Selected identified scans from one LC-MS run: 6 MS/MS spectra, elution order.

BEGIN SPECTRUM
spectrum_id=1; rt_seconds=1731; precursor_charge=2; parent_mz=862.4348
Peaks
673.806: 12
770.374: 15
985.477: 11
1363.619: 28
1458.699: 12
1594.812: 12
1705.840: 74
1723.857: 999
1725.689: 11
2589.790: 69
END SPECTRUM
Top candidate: ERDQLQTNYNTLTK
Posterior probability: 0.90
PTMs: none | Molecular formula: C72H118N22O27 | Precursor error: +0.8 ppm
Ion assignments: 673.806 = b(11)-NH3++ | 770.374 = b(6) | 985.477 = b(8) | 1363.619 = b(11) | 1458.699 = b(12)-H2O | 1594.812 = y(13) | 1723.857 = parent

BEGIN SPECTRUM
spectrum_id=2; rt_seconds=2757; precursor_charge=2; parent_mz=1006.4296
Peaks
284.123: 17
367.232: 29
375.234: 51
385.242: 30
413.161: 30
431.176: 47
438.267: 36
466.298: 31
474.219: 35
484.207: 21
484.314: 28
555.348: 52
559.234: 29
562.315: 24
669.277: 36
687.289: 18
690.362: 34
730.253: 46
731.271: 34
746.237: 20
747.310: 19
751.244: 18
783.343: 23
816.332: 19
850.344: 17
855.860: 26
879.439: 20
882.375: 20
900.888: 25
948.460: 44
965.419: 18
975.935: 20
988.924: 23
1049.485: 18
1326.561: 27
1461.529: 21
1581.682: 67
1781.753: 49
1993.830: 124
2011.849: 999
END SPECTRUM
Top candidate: ETAEAGQEM[Oxidation]TEEEWSLR
Posterior probability: 0.99
PTMs: oxidation on M9 | Molecular formula: C82H126N22O35S | Precursor error: -1.5 ppm
Ion assignments: 284.123 = b(3)-H2O | 375.234 = y(3) | 413.161 = b(4)-H2O | 431.176 = b(4) | 484.207 = b(5)-H2O | 559.234 = b(6) | 669.277 = b(7)-H2O | 687.289 = b(7) | 690.362 = y(5) | 747.310 = y(12)-NH3++ | 816.332 = b(8) | 855.860 = y(14)++ | 882.375 = y(15)-H2O++ | 1049.485 = y(8) | 1581.682 = y(13) | 1781.753 = y(15) | 2011.849 = parent

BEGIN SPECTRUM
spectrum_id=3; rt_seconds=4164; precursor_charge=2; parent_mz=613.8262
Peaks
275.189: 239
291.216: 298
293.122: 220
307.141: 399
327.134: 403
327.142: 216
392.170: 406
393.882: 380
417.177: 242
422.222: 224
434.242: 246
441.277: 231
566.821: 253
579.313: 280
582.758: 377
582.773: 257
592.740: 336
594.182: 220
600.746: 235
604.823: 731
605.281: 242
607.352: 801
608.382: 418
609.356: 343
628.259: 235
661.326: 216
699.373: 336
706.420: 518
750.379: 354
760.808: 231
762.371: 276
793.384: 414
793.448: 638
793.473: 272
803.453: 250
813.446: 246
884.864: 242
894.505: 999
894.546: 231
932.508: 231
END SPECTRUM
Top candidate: QGFTSVFSVVR
Posterior probability: 0.90
PTMs: none | Molecular formula: C56H87N15O16 | Precursor error: -6.3 ppm
Ion assignments: 417.177 = b(4)-NH3 | 604.823 = parent-H2O++ | 607.352 = y(5) | 706.420 = y(6) | 793.448 = y(7) | 894.505 = y(8)

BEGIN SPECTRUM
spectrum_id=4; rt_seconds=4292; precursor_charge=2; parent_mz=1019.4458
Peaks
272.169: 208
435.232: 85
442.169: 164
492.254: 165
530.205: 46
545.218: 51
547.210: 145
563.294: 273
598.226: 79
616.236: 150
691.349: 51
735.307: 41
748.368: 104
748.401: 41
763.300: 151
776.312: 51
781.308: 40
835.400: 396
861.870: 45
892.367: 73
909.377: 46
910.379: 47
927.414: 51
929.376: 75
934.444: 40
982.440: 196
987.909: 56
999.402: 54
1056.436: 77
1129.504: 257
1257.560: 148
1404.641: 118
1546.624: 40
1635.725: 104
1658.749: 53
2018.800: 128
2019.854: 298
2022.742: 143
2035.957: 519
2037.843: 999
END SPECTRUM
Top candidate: [Gln->pyro-Glu]-QGFSGSSFQFM[Oxidation]SGQAGYPR
Posterior probability: 0.99
PTMs: cyclisation to pyroglutamate on the N-terminus and oxidation on M11 | Molecular formula: C90H124N24O29S | Precursor error: +4.1 ppm
Ion assignments: 272.169 = y(2) | 435.232 = y(3) | 442.169 = b(5)-H2O | 492.254 = y(4) | 547.210 = b(6) | 563.294 = y(5) | 616.236 = b(7)-H2O | 691.349 = y(6) | 748.368 = y(7) | 763.300 = b(8)-H2O | 781.308 = b(8) | 835.400 = y(8) | 861.870 = y(16)++ | 909.377 = b(9) | 910.379 = b(9) M+1 | 982.440 = y(9) | 1056.436 = b(10) | 1129.504 = y(10) | 1257.560 = y(11) | 1404.641 = y(12) | 1546.624 = b(15) | 1635.725 = y(15) | 1658.749 = y(16)-CH4SO

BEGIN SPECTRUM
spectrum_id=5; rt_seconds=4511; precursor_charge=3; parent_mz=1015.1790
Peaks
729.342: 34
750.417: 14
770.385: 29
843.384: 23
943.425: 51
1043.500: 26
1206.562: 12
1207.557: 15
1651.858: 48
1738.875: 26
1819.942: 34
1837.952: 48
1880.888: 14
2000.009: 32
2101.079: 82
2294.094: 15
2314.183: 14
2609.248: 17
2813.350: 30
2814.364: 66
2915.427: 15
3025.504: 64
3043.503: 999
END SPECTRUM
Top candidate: KTPLYFKPGMPYDISVYVTNPDDSPAK
Posterior probability: 0.90
PTMs: none | Molecular formula: C141H211N31O42S | Precursor error: +3.4 ppm
Ion assignments: 729.342 = y(7) | 750.417 = b(6) | 843.384 = y(8) | 1043.500 = y(10) | 1206.562 = y(11) | 1207.557 = y(11) M+1 | 1651.858 = b(14) | 1738.875 = b(15) | 1819.942 = b(16)-H2O | 1837.952 = b(16) | 1880.888 = y(17) | 2294.094 = y(21) | 2814.364 = y(25) | 2915.427 = y(26) | 3043.503 = parent

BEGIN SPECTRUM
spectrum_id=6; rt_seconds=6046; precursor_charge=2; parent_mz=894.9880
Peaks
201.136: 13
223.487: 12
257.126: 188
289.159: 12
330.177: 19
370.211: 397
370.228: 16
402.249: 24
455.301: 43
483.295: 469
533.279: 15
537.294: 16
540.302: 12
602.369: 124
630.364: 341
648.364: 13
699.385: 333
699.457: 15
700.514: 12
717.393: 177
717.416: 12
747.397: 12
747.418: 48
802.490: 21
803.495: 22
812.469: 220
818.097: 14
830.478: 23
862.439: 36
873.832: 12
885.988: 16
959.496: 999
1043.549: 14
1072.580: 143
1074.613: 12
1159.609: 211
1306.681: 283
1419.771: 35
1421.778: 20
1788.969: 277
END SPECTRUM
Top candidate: KPGSIFSIRGKGEGNNK
Posterior probability: 0.85
Other possibilities: KPGSIFSIGRKGEGNNK - 0.05
Two adjacent residues could be the other way round.
PTMs: none | Molecular formula: C77H129N25O24 | Precursor error: -1.6 ppm
Ion assignments for the leading candidate: 370.211 = b(4) | 455.301 = a(5) | 483.295 = b(5) | 602.369 = a(6) | 630.364 = b(6) | 699.385 = b(7)-H2O | 717.393 = b(7) | 812.469 = b(8)-H2O | 830.478 = b(8) | 885.988 = parent-H2O++ | 959.496 = y(9) | 1072.580 = y(10) | 1159.609 = y(11) | 1306.681 = y(12) | 1419.771 = y(13) | 1788.969 = parent

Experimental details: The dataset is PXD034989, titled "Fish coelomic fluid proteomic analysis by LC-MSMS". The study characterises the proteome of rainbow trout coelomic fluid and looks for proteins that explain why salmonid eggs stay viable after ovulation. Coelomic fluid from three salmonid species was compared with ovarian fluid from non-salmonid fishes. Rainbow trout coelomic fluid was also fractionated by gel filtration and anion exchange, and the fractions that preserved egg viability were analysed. Digestion enzyme: trypsin. These spectra were measured on timsTOF Pro.